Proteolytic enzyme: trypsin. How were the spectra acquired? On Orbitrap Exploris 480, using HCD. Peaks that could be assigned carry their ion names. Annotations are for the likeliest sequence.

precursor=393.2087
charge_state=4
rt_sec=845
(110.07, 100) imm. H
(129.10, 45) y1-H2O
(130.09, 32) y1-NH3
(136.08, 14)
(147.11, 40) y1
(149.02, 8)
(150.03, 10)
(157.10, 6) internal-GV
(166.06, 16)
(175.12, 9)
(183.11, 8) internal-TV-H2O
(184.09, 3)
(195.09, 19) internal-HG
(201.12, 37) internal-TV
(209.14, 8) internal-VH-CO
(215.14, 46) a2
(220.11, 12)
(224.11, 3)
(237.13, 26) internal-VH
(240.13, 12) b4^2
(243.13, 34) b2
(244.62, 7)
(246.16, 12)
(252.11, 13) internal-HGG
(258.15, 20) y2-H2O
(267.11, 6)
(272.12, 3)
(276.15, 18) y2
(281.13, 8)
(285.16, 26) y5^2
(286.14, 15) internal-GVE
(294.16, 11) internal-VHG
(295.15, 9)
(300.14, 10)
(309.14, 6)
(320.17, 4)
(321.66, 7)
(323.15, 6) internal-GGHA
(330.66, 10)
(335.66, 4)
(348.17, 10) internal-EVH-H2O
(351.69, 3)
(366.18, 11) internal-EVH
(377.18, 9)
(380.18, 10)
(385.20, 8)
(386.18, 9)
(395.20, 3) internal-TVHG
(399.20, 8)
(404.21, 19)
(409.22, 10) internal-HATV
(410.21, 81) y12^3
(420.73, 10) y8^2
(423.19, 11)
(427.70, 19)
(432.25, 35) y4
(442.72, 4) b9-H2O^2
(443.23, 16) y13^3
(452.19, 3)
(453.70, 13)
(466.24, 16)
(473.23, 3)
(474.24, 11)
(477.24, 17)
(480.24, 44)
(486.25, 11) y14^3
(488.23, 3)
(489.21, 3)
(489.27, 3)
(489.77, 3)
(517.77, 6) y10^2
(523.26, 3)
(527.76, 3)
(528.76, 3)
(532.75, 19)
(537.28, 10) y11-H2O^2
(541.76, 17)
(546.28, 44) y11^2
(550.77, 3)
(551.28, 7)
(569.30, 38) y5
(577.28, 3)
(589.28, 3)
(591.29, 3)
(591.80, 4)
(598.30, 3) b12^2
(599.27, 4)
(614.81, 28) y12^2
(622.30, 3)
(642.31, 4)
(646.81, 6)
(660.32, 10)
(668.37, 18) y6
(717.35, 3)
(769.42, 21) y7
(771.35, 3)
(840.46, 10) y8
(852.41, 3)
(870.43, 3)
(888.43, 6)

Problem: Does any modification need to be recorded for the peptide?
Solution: No, there is none to report.

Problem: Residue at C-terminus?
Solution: Lysine, K.

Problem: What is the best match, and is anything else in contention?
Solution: IEVHGGHATVHGVEK (high)

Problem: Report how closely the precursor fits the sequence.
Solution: Computed m/z 393.2088, giving -0.2 ppm error.

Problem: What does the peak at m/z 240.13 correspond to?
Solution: m/z 240.13 = b4^2; the first 4 residues (IEVH), charge 2+.

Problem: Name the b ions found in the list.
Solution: b2, b4 and b12.

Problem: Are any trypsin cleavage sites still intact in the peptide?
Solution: Missed cleavages: none.